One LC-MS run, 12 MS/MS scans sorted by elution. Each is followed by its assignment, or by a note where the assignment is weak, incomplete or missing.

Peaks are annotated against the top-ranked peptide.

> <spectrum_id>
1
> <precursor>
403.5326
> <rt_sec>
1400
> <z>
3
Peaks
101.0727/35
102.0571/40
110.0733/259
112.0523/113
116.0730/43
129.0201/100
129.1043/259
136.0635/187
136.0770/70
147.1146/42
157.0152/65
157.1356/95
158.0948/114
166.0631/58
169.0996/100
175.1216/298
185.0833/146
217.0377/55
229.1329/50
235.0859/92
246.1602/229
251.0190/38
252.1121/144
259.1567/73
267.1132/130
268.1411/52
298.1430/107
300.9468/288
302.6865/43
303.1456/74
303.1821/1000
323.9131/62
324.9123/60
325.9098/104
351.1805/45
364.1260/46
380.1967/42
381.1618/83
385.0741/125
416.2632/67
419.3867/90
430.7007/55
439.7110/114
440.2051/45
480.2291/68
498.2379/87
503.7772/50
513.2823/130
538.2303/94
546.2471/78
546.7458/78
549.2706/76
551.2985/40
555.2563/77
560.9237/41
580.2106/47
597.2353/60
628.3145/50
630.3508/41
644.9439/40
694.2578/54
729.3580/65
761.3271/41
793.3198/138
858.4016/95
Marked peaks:
175.12	y1
246.16	y2
303.18	y3
416.26	y4
513.28	y5
628.31	y6
729.36	y7
858.40	y8
498.24	y9++
555.26	y10++
351.18	b3
480.23	b4
793.32	b7
158.09	y1-NH3
229.13	y2-NH3
546.25	y10-H2O++
546.75	y10-NH3++
252.11	internal-NH
267.11	internal-HE
102.06	immonium E
110.07	immonium H
Sequence: VNHETDN(-17.03)IGAR
Posterior probability: 0.75

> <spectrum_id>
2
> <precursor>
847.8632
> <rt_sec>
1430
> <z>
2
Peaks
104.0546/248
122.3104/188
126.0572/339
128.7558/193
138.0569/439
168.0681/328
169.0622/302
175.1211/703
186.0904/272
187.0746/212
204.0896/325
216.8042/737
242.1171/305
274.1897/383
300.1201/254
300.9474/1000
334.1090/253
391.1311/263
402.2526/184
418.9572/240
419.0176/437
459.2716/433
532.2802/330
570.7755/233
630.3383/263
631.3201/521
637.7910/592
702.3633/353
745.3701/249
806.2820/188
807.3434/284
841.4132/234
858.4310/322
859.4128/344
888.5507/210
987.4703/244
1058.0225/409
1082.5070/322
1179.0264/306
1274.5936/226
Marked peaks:
175.12	y1
274.19	y2
402.25	y3
459.27	y4
631.32	y6
745.37	y7
859.41	y8
987.47	y9
187.07	b2
334.11	b3
169.06	b2-H2O
391.13	internal-M(+15.99)QD
104.05	immonium M
Sequence: GEM(+15.99)QDMQNNGN(+0.98)GQVR
Posterior probability: 0.50
Runners-up: GEMQDM(+15.99)QNNGN(+0.98)GQVR (confidence 0.30); GEM(+15.99)QDMQNN(+0.98)GNGQVR (confidence 0.20)

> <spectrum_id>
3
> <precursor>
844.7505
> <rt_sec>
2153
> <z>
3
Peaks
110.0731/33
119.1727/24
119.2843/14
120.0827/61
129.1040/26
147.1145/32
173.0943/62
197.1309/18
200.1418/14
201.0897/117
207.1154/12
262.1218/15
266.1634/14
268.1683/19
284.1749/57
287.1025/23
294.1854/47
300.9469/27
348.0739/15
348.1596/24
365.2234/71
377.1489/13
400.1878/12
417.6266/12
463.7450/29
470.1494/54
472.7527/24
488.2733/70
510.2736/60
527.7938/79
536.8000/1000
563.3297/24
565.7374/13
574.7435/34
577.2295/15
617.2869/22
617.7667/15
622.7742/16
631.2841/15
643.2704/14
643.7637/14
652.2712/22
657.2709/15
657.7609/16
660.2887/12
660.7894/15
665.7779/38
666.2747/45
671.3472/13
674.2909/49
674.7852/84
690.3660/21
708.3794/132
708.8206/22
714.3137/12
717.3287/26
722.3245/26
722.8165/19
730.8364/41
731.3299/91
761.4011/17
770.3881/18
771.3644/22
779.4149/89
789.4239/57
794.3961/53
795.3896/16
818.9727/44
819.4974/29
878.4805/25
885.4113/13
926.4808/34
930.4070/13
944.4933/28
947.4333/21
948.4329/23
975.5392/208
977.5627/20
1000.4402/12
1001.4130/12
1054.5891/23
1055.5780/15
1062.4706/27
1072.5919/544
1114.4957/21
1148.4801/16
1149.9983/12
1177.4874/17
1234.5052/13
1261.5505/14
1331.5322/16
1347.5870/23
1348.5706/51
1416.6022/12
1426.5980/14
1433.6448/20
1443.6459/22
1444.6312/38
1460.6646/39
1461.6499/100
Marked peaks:
147.11	y1
284.17	y2
207.12	y3++
510.27	y4
708.38	y6
779.41	y7
878.48	y8
975.54	y9
488.27	y9++
1072.59	y10
536.80	y10++
201.09	b2
348.16	b3
577.23	b5
947.43	b8
674.29	b12++
1460.66	b13
730.84	b13++
129.10	y1-H2O
266.16	y2-H2O
690.37	y6-H2O
761.40	y7-H2O
1054.59	y10-H2O
527.79	y10-H2O++
930.41	b8-NH3
665.78	b12-NH3++
722.32	b13-NH3++
173.09	a2
197.13	internal-PV
262.12	internal-FN
268.17	internal-PVA
287.10	internal-NN(+0.98)G
294.19	internal-PPV
365.22	internal-PPVA
377.15	internal-FND
400.19	internal-N(+0.98)GNI
563.33	internal-PPVAPT
110.07	immonium H
120.08	immonium F
666.27	b12-NH3++ M+1
948.43	b8 M+1
Sequence: AEFNDNKQNN(+0.98)GNIPPVAPTPEHK
Posterior probability: 0.40
Runners-up: AEFNDNKQN(+0.98)NGNIPPVAPTPEHK (confidence 0.40); AEFNDN(+0.98)KQNNGNIPPVAPTPEHK (confidence 0.15)
Source protein: Stress response regulator gls24 homolog (CKN69_00100, A0A7Z8G6Y4)

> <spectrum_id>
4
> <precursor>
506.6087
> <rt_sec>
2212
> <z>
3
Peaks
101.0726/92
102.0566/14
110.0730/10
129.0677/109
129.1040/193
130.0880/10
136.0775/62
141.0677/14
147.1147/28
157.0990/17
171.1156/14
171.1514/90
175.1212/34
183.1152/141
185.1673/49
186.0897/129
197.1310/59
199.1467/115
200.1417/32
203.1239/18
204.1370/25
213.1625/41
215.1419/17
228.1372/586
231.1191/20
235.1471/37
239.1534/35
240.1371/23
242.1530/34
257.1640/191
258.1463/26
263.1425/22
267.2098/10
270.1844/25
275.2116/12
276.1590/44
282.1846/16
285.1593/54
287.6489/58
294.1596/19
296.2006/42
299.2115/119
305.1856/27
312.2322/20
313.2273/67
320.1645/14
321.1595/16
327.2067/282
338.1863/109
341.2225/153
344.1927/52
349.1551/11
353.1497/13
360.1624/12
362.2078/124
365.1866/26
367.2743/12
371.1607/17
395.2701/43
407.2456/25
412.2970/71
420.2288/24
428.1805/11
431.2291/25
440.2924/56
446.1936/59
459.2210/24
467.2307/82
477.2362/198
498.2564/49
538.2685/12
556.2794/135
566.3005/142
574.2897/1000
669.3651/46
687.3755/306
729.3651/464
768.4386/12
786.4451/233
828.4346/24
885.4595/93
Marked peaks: none made
Sequence: no peptide assigned

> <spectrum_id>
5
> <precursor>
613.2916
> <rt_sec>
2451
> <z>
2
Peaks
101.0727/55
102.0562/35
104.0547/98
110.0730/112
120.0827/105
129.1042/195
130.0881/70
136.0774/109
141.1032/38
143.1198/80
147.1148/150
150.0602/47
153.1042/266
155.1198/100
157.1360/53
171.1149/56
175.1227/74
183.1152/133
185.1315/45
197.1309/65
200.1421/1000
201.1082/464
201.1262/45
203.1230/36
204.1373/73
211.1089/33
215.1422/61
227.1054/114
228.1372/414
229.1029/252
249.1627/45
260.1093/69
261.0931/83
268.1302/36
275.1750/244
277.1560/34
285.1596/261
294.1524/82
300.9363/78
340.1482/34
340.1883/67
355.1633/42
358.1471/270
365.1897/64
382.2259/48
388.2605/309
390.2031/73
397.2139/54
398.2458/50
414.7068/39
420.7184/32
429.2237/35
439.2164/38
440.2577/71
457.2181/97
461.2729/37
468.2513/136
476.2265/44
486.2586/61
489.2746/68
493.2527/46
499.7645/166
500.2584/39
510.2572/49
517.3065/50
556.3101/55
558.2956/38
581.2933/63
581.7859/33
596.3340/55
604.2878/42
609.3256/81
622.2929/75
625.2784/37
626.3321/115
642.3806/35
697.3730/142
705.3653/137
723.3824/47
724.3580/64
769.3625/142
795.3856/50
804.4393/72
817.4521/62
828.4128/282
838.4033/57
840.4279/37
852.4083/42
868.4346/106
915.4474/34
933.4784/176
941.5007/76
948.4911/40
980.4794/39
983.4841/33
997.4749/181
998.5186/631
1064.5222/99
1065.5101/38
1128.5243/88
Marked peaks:
147.11	y1
294.15	y2
365.19	y3
493.25	y4
622.29	y5
769.36	y6
868.43	y7
997.47	y8
1128.52	y9
229.10	b2
358.15	b3
457.22	b4
604.29	b5
129.10	y1-H2O
130.09	y1-NH3
476.23	y4-NH3
558.30	y5-CH4SO
705.37	y6-CH4SO
804.44	y7-CH4SO
933.48	y8-CH4SO
1064.52	y9-CH4SO
201.11	a2
429.22	a4
581.29	parent-CH4SO++
101.07	immonium Q
102.06	immonium E
104.05	immonium M
120.08	immonium F
Sequence: PMEVFEQAM(+15.99)K
Posterior probability: 0.99
Precursor mass error: +13.7 ppm
Cleavage: one end was not made by the enzyme

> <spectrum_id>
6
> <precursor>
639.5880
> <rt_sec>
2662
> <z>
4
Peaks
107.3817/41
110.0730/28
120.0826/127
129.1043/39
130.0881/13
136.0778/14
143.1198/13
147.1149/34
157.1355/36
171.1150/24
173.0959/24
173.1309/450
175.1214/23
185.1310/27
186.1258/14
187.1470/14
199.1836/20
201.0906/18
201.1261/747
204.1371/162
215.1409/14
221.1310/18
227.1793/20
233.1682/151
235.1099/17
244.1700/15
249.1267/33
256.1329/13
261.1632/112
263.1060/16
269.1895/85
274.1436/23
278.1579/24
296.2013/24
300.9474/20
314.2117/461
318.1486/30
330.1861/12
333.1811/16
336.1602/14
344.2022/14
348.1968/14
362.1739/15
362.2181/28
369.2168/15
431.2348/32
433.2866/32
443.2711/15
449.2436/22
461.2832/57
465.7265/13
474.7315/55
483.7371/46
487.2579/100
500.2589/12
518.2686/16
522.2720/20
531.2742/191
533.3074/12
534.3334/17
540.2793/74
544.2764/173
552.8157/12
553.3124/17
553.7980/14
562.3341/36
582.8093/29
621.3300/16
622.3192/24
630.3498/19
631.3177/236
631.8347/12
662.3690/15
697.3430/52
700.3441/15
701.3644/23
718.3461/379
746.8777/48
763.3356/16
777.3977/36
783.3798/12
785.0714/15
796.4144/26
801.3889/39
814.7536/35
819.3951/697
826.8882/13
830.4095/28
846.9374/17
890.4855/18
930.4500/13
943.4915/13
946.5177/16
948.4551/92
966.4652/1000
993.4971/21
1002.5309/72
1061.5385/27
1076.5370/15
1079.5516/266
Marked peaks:
175.12	y1
278.16	y6+++
582.81	y9++
697.34	y11++
746.88	y12++
796.41	y13++
531.27	y13+++
846.94	y14++
1002.53	y17++
814.75	y21+++
185.13	b2
946.52	b9-H2O
630.35	b12-NH3++
157.14	a2
110.07	immonium H
120.08	immonium F
Sequence: LAETHPTLTVVNDQFGRPTW(+15.99)TR
Posterior probability: 0.35

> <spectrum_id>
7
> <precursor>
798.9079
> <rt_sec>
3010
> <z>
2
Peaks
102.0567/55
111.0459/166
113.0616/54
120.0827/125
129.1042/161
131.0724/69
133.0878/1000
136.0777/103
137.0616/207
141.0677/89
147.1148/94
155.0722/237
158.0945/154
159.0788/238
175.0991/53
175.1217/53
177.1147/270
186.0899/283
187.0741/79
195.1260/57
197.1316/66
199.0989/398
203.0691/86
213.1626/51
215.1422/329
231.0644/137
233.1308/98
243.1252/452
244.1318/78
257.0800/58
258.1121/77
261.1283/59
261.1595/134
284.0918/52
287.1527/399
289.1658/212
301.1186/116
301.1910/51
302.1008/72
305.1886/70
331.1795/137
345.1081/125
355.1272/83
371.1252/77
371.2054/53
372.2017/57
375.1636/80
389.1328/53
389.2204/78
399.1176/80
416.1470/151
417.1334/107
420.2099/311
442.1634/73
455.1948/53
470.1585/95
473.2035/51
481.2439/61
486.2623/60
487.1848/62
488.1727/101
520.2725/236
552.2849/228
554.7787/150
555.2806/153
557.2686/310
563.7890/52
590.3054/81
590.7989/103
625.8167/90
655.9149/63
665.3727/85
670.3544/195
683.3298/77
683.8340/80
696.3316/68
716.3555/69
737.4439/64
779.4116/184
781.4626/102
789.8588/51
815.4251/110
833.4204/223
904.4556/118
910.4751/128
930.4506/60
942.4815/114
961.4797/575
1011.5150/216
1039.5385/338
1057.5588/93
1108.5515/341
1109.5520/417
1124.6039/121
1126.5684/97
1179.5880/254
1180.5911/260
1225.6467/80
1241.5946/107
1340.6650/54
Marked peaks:
147.11	y1
305.19	y3
420.21	y4
696.33	y6
1011.52	y9
1124.60	y10
1225.65	y11
186.09	b2
301.12	b3
473.20	b5
129.10	y1-H2O
284.09	b3-NH3
355.13	b4-NH3
455.19	b5-H2O
158.09	a2
102.06	immonium E
120.08	immonium F
Sequence: NADATLTITFEN(+0.98)GTK
Posterior probability: 0.90
Precursor mass error: +20.9 ppm
Source protein: Glutathione reductase (CKN69_06045, A0A7Z8G5L4)

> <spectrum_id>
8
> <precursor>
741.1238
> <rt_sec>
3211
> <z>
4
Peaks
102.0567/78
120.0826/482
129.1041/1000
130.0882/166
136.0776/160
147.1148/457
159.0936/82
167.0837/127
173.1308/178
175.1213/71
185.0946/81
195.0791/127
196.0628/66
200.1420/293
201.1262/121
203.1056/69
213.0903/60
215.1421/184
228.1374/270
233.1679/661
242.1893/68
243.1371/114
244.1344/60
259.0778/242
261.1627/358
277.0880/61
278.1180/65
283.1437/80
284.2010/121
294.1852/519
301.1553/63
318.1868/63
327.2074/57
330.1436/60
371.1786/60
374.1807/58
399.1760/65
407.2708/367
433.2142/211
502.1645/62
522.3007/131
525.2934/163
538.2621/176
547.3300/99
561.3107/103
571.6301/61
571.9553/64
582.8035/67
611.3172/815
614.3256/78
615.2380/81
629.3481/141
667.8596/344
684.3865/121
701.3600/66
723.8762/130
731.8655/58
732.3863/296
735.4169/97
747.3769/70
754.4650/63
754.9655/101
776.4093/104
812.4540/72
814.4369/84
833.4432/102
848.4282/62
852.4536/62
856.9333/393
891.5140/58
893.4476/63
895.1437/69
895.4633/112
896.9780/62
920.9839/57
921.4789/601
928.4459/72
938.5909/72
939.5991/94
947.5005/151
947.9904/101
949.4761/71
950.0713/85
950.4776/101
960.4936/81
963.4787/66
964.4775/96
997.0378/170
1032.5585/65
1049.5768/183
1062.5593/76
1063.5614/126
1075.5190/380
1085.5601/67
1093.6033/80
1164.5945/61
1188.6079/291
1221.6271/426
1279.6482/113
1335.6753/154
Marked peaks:
175.12	y1
547.33	y5
684.39	y6
812.45	y7
1085.56	y9
856.93	y15++
571.63	y15+++
920.98	y16++
614.33	y16+++
776.41	y20+++
895.14	y23+++
277.09	b2
848.43	y15-NH3++
213.09	b2-CH4SO
259.08	b2-H2O
502.16	b4-H2O
102.06	a1
159.09	immonium W
921.48	y16++ M+1
Sequence: EM(+15.99)ENLEMLLKPSESNLSWQHTSALR at M+2
Posterior probability: 0.85
Source protein: Nudix hydrolase domain-containing protein (CKN69_05270, A0A4R9CIV7)

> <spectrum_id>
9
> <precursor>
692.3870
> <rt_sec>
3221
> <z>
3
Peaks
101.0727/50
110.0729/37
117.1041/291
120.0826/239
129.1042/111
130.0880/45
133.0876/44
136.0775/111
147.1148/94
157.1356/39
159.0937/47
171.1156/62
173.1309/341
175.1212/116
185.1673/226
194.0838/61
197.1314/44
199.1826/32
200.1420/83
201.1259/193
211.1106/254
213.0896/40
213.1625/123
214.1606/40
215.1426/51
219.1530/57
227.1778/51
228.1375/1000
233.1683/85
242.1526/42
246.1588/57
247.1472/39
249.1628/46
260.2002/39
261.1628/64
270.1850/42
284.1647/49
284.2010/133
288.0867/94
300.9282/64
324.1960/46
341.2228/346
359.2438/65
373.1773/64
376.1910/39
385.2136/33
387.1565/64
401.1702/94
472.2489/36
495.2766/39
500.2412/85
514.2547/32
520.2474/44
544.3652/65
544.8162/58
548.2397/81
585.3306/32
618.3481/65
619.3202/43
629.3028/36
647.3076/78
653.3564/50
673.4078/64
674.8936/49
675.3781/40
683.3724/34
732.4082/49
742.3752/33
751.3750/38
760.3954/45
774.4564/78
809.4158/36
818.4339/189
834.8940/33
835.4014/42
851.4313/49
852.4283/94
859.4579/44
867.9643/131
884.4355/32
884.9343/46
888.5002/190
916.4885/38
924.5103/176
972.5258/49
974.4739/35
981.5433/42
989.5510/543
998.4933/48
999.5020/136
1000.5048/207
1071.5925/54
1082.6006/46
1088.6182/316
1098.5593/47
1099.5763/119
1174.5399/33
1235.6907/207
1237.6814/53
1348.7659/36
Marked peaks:
175.12	y1
246.16	y2
359.24	y3
544.37	y4
673.41	y5
774.46	y6
888.50	y7
989.55	y8
495.28	y8++
1088.62	y9
544.82	y9++
1235.69	y10
618.35	y10++
1348.77	y11
674.89	y11++
732.41	y12++
818.43	y14++
867.96	y15++
924.51	y16++
228.14	b2
341.22	b3
972.53	y8-NH3
1071.59	y9-NH3
859.46	y15-NH3++
211.11	b2-NH3
324.20	b3-NH3
200.14	a2
173.13	internal-VT-CO
185.17	internal-LV-CO
201.13	internal-VT
213.16	internal-LV
219.15	internal-FV-CO
233.17	internal-LF-CO
242.15	internal-QL
247.15	internal-FV
261.16	internal-LF
270.19	internal-LVG
288.09	internal-GDD
376.19	internal-DLF
385.21	internal-LVGD
387.16	internal-VGDD
401.17	internal-GDDL
101.07	immonium Q
120.08	immonium F
Sequence: VQLVGDDLFVTNTEK(+57.02)LAR
Posterior probability: 0.90
Precursor mass error: +16.0 ppm
Source protein: Enolase (eno, A0A2R7ZY60)

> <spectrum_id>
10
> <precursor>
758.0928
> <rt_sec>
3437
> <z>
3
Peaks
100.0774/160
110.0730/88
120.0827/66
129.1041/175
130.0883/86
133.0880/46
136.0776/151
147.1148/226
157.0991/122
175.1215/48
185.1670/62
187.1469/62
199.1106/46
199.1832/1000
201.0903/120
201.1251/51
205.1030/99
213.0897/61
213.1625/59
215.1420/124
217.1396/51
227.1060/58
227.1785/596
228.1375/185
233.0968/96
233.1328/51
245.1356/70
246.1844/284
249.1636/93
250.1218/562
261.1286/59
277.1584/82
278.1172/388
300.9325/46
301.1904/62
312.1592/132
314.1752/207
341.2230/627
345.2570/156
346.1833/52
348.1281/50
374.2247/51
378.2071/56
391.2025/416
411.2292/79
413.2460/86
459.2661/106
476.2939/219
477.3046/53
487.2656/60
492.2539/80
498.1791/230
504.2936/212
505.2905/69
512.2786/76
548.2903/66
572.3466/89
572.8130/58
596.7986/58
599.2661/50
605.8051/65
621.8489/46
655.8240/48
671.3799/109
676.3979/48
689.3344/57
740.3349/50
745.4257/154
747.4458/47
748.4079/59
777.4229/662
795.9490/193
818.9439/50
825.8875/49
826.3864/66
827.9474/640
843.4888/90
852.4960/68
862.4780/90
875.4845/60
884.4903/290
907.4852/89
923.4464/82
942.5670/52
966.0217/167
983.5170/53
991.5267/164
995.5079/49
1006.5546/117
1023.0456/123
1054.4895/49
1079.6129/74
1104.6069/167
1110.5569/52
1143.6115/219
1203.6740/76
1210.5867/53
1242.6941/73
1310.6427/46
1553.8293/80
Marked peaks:
147.11	y1
246.18	y2
345.26	y3
907.49	y8
1006.55	y9
1143.61	y10
1242.69	y11
621.85	y11++
671.38	y12++
1553.83	y14
777.42	y14++
827.95	y15++
884.49	y16++
966.02	y17++
1023.05	y18++
227.18	b2
341.22	b3
504.29	b4
748.41	b13++
129.10	y1-H2O
130.09	y1-NH3
843.49	y8-CH4SO
1079.61	y10-CH4SO
745.43	y14-CH4SO++
795.95	y15-CH4SO++
818.94	y15-H2O++
852.50	y16-CH4SO++
875.48	y16-H2O++
487.27	b4-NH3
199.18	a2
476.29	a4
185.17	internal-IV-CO
187.15	internal-IT-CO
199.11	internal-TP
213.09	internal-PD
213.16	internal-IV
215.14	internal-IT
228.14	internal-LN
249.16	internal-YI-CO
250.12	internal-NY-CO
277.16	internal-YI
278.12	internal-NY
312.16	internal-PDV
314.18	internal-DVV
378.21	internal-YIT
391.20	internal-LNY
411.23	internal-PDVV
492.25	internal-NYIT
548.29	internal-PDVVH
110.07	immonium H
136.08	immonium Y
Sequence: LLNYITPDVVHVMM(+15.99)NGIVVK at M+1
Posterior probability: 0.75
Runners-up: LLNYITPDVVHVM(+15.99)MNGIVVK at M+1 (confidence 0.25)
Source protein: Fe-S cluster assembly ATPase SufC (sufC, A0A2R8A2W2)

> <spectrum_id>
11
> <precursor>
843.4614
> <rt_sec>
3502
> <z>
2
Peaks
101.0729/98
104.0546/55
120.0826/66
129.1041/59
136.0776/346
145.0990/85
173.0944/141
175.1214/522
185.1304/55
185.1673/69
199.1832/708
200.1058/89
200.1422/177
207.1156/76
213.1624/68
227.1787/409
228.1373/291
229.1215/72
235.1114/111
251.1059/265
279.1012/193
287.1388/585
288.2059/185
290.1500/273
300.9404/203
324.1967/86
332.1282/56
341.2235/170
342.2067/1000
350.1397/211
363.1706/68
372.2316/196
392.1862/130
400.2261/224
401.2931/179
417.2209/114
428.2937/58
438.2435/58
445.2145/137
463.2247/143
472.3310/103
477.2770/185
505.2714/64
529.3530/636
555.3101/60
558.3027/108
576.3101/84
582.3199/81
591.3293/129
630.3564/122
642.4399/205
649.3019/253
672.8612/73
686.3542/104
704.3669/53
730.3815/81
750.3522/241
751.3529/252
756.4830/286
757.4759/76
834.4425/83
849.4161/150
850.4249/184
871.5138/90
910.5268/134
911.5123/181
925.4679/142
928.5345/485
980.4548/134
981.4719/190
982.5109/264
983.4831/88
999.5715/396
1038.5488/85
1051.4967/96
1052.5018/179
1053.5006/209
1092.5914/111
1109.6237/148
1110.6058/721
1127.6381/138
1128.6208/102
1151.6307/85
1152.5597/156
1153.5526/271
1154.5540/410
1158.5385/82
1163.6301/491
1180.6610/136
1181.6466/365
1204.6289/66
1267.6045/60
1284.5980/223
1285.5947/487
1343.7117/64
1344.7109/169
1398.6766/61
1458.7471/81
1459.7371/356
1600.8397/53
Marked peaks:
175.12	y1
288.21	y2
401.29	y3
472.33	y4
529.35	y5
642.44	y6
756.48	y7
871.51	y8
928.53	y9
999.57	y10
1110.61	y11
1181.65	y12
591.33	y12++
1344.71	y13
672.86	y13++
1459.74	y14
227.18	b2
342.21	b3
505.27	b4
576.31	b5
910.53	y9-H2O
911.51	y9-NH3
1092.59	y11-H2O
1163.63	y12-H2O
582.32	y12-H2O++
324.20	b3-H2O
558.30	b5-H2O
1267.60	b13-H2O
199.18	a2
477.28	a4
185.13	internal-AL
200.14	internal-NI-CO
207.12	internal-YA-CO
228.14	internal-NI
229.12	internal-LD
235.11	internal-YA
251.11	internal-DY-CO
279.10	internal-DY
350.14	internal-DYA
392.19	internal-LDY
463.22	internal-LDYA
136.08	immonium Y
Sequence: LLDYAQ(-17.03)AGDNIGALLR
Posterior probability: 0.75

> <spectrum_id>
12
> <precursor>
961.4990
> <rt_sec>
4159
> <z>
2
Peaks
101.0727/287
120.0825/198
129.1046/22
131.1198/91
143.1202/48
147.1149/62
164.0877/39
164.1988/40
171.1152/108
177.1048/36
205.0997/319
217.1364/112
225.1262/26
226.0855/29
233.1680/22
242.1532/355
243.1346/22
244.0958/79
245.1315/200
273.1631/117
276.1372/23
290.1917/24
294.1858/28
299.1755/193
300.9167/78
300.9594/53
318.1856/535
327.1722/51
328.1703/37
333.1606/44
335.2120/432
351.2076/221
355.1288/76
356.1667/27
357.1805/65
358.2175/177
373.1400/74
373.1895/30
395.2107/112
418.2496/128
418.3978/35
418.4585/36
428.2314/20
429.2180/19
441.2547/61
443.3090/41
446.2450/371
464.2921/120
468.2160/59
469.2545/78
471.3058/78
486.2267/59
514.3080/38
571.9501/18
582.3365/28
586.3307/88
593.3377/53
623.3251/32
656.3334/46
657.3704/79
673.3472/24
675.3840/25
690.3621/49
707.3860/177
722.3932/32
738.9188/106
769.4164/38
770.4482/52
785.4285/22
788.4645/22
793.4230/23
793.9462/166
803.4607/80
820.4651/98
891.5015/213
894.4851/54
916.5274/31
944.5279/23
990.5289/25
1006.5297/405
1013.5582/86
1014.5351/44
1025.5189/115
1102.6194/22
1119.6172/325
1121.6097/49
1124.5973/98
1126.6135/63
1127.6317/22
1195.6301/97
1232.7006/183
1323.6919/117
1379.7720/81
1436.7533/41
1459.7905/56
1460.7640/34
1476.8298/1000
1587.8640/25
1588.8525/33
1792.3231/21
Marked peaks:
395.21	y3
623.33	y5
722.39	y6
793.42	y7
894.49	y8
1025.52	y9
1124.60	y10
1195.63	y11
1323.69	y12
1436.75	y13
244.10	b2
373.14	b3
486.23	b4
226.09	b2-H2O
355.13	b3-H2O
468.22	b4-H2O
101.07	immonium Q
Sequence: ENELIQAVMTAVLDGYR
Posterior probability: 0.90
Precursor mass error: +11.4 ppm
Cleavage: one end was not made by the enzyme

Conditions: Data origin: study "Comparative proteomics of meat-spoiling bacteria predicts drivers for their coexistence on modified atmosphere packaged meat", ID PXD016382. Experimental condition: material: bacterial cells; medium: meat simulation medium; time: exponential growth phase. Enzyme: trypsin. Tandem mass spectra were obtained on Q Exactive HF-X by means of HCD fragmentation.